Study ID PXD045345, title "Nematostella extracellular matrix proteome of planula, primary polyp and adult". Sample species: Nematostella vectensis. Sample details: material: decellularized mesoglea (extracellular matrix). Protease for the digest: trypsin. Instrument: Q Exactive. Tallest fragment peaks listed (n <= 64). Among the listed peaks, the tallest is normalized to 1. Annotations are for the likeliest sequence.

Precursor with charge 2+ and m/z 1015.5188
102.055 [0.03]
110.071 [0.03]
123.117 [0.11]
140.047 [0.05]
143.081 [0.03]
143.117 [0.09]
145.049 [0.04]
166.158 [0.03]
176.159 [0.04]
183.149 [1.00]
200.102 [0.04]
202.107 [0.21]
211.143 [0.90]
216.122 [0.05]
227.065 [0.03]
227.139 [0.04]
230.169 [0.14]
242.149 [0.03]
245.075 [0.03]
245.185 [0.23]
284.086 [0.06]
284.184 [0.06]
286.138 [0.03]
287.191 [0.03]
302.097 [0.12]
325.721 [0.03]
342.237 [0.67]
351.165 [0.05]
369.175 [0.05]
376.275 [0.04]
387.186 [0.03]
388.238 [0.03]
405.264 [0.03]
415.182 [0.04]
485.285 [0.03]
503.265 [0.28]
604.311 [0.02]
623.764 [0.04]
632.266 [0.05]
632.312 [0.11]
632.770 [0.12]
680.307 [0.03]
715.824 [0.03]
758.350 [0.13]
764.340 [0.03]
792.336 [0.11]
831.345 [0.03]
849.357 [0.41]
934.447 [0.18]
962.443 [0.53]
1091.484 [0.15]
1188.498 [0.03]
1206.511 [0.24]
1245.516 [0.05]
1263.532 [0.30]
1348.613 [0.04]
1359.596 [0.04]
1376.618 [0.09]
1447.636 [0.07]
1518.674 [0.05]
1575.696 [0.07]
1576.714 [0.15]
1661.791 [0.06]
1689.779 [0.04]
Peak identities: 102.055 -> imm. E, 143.081 -> int AA, 183.149 -> int LP-CO, 200.102 -> int AAG, 211.143 -> int LP, 227.065 -> int DE-H2O, 230.169 -> intact tag, 242.149 -> int GLA, 245.075 -> int DE, 245.185 -> y2+, 284.086 -> int EDG-H2O, 286.138 -> int DGL, 287.191 -> b1+, 302.097 -> int EDG, 342.237 -> y3+, 388.238 -> b2+, 415.182 -> int GIED, 503.265 -> b3+, 604.311 -> a4+, 632.312 -> b4+, 764.340 -> a5+, 792.336 -> b5+, 831.345 -> b6-H2O+, 849.357 -> b6+, 934.447 -> a7+, 962.443 -> b7+, 1091.484 -> b8+, 1188.498 -> b9-H2O+, 1206.511 -> b9+, 1245.516 -> b10-H2O+, 1263.532 -> b10+, 1348.613 -> a11+, 1376.618 -> b11+
Best match: (tmt)-GTDEC(cam)GIEDGLAAGLPLL
Probability: 99%
Modifications: a TMT 6/10/11-plex tag on the N-terminus and carbamidomethylation on C5; Theoretical neutral mass: 2029.0241 Da; Precursor error: -0.5 ppm; From protein: Peptidase C1A papain C-terminal domain-containing protein (NEMVEDRAFT_v1g233056, A7SDR5); Position in protein: 294-311; Neutral mass: 2029.023 Da